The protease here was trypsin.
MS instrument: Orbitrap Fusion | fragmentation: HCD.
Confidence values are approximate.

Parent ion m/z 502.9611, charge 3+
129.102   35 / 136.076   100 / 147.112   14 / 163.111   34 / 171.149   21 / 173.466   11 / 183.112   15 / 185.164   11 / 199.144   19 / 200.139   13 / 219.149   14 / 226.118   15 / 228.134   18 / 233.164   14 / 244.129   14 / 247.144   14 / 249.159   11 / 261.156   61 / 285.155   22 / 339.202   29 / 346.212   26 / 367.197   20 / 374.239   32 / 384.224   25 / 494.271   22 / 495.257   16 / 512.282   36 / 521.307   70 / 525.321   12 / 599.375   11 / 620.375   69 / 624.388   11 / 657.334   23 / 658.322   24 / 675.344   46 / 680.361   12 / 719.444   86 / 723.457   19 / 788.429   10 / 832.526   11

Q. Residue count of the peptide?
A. It has 13 residues.

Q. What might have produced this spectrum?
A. QVGVQYIVVFLNK
P(correct): 99%
Next best: -

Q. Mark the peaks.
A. {"imm(Y)": 136.076, "y(6)": 719.444, "y(4)": 521.307, "y(5)": 620.375, "y(2)": 261.156, "b(6)": 675.344, "b(5)": 512.282, "y(1)-H2O": 129.102, "y(3)": 374.239, "internal VVF": 346.212, "b(4)": 384.224, "b(6)-NH3": 658.322, "b(6)-H2O": 657.334, "b(3)": 285.155, "b(5)-H2O": 494.271, "internal VV-CO": 171.149, "b(4)-NH3": 367.197, "internal VV": 199.144, "b(2)": 228.134, "b(5)-NH3": 495.257, "y(1)": 147.112, "internal VF": 247.144, "y(2)-NH3": 244.129, "internal VF-CO": 219.149, "a(2)": 200.139, "y(7)": 832.526, "b(7)": 788.429}

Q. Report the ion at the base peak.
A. Identity of m/z 136.076: imm(Y) - the immonium ion of tyrosine.

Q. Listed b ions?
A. b2, b3, b4, b5, b6 and b7.